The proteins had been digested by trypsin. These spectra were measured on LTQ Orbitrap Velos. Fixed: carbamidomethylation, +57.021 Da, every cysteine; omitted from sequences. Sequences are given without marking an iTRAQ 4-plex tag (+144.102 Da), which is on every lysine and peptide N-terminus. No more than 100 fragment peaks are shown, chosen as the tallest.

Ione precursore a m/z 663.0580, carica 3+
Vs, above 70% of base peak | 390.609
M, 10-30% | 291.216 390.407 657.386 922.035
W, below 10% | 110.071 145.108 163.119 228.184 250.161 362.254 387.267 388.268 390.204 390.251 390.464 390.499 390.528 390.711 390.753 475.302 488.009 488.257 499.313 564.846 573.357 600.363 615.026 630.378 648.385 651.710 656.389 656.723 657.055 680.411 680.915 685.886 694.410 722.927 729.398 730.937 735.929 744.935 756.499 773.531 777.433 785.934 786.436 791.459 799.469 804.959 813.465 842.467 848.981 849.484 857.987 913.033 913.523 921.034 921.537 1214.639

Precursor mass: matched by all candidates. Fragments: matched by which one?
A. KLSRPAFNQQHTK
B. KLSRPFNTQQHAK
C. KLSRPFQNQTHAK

Candidate C. How many b and y ions does each candidate match? 9 for A, 14 for B and 18 for C.

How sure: 99%
Annotation: 110.071: imm(H); 145.108: tag ion; 250.161: y3++; 291.216: y1; 362.254: y2; 387.267: b4++; 488.257: internal-SRPF; 499.313: y3; 564.846: b7-NH3++; 573.357: b7++; 600.363: y4; 630.378: b8++; 657.055: precursor-H2O+++; 657.386: precursor-NH3+++; 685.886: y10++; 694.410: b9++; 729.398: y11++; 735.929: b10-H2O++; 744.935: b10++; 756.499: b4-NH3; 773.531: b4; 777.433: y12-NH3++; 785.934: y12++; 786.436: y12++ isotope; 804.959: b11-NH3++; 813.465: b11++; 842.467: y6; 848.981: b12++; 849.484: b12++ isotope; 1214.639: y9